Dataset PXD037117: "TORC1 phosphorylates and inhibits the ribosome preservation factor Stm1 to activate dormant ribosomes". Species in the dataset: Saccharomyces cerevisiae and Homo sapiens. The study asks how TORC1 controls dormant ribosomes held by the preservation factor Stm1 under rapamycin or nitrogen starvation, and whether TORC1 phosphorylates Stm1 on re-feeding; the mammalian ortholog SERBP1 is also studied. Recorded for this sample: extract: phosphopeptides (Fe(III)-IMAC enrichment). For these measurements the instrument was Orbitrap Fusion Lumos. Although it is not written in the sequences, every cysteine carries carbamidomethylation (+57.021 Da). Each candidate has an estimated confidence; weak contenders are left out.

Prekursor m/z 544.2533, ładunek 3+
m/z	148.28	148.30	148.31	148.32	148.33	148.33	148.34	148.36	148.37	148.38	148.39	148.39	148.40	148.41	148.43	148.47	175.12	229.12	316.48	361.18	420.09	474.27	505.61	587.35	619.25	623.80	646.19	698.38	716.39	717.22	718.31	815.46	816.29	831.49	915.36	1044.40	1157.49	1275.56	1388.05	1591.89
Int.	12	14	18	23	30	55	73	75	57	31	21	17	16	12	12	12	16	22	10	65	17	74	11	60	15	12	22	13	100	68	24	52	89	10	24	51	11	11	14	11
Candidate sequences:
* HDS[Phospho]PEAVVEIIGER, probability 99%
Backbone bonds with an ion: 9 of 13; Residues the ladder does not order: H1-S3, P4-E5, G12-E13
Annotated peaks:
* 175.12 = y1
* 229.12 = int. VE
* 361.18 = y3
* 420.09 = b3
* 474.27 = y4
* 587.35 = y5
* 619.25 = b6-H3PO4
* 646.19 = b5
* 698.38 = y6-H2O
* 716.39 = y6
* 717.22 = b6
* 718.31 = b7-H3PO4
* 815.46 = y7
* 816.29 = b7
* 915.36 = b8
* 1044.40 = b9
* 1157.49 = b10